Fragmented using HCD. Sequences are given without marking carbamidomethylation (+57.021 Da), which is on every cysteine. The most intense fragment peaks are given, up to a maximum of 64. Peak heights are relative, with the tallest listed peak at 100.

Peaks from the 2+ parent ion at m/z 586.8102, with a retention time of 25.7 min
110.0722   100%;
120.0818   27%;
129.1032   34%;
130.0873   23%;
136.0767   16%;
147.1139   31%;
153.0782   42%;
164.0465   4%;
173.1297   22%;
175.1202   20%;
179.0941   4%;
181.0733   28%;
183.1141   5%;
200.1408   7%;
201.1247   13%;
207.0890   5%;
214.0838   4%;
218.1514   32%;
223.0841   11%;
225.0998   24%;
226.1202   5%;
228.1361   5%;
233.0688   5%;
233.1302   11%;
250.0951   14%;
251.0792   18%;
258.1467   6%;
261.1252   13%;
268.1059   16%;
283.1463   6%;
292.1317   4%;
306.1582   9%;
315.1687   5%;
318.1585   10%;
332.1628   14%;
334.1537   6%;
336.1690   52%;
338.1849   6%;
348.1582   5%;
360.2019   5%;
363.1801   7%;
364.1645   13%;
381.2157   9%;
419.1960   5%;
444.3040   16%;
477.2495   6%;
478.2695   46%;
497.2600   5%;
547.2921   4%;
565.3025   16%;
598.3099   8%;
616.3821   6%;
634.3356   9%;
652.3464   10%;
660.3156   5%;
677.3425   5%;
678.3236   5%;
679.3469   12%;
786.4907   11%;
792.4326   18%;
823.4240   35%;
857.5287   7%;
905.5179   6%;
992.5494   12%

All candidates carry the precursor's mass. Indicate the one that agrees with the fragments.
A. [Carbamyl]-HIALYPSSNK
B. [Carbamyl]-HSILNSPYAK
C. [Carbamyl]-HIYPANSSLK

B; [Carbamyl]-HSILNSPYAK.

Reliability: very strong
Peaks accounted for:
110.0722	immonium H
129.1032	y1-H2O
130.0873	y1-NH3
136.0767	immonium Y
147.1139	y1
153.0782	a1
181.0733	b1
200.1408	y2-H2O
201.1247	y2-NH3
218.1514	y2
228.1361	int. LN
233.1302	int. PY-CO
250.0951	b2-H2O
261.1252	int. PY
268.1059	b2
315.1687	int. LNS
332.1628	int. PYA
348.1582	int. SPY
363.1801	b3-H2O
381.2157	y3
419.1960	int. SPYA
478.2695	y4
547.2921	y5-H2O
565.3025	y5
677.3425	b6-H2O
678.3236	b6-NH3
679.3469	y6
792.4326	y7
905.5179	y8
992.5494	y9